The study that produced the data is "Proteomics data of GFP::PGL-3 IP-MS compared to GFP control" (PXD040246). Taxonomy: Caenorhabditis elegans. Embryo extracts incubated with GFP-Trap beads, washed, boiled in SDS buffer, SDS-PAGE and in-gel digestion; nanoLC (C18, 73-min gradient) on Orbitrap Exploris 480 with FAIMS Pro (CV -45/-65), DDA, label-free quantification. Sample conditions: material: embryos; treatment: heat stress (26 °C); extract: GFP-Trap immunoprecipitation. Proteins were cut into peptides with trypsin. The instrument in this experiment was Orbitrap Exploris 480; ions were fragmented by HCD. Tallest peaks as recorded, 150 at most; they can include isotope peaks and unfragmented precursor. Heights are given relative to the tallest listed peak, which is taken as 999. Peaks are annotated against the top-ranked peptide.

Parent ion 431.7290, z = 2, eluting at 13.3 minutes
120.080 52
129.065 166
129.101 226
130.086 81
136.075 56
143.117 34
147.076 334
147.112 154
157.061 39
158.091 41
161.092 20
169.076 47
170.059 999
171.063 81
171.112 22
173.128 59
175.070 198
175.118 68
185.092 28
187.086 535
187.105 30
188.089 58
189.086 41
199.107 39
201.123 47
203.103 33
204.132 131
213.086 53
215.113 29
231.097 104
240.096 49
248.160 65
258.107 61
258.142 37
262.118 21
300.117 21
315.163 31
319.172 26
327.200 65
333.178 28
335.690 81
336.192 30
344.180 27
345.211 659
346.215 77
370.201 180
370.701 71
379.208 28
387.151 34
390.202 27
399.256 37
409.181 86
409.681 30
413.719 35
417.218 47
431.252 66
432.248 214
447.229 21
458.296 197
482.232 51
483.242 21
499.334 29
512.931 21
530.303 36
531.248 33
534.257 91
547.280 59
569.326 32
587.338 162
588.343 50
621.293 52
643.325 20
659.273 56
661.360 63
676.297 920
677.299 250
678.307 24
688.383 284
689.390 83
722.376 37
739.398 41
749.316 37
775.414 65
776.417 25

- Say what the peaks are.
  147.11: y1+ | 248.16: y2+ | 345.21: y3+ | 458.30: y4+ | 587.34: y5+ | 688.38: y6+ | 775.41: y7+ | 175.07: b2+ | 129.10: y1-H2O+ | 130.09: y1-NH3+ | 327.20: y3-H2O+ | 569.33: y5-H2O+ | 335.69: y6-H2O++ | 379.21: y7-H2O++ | 157.06: b2-H2O+ | 258.11: b3-H2O+ | 387.15: b4-H2O+ | 147.08: a2+ | 344.18: int. TEI | 336.19: y6-H2O++ iso1 | 346.22: y3+ iso1 | 588.34: y5+ iso1 | 689.39: y6+ iso1 | 776.42: y7+ iso1

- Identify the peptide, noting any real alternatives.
  * SSTEIPTK (confidence 99%)

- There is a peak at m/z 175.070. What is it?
  m/z: 175.070 | Ion: b2+ | Description: the first 2 residues (SS), charge 1+

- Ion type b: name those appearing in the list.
  b2.

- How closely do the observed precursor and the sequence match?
  Calculated m/z: 431.7295; error: -1.1 ppm.

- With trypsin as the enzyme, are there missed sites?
  The peptide contains none.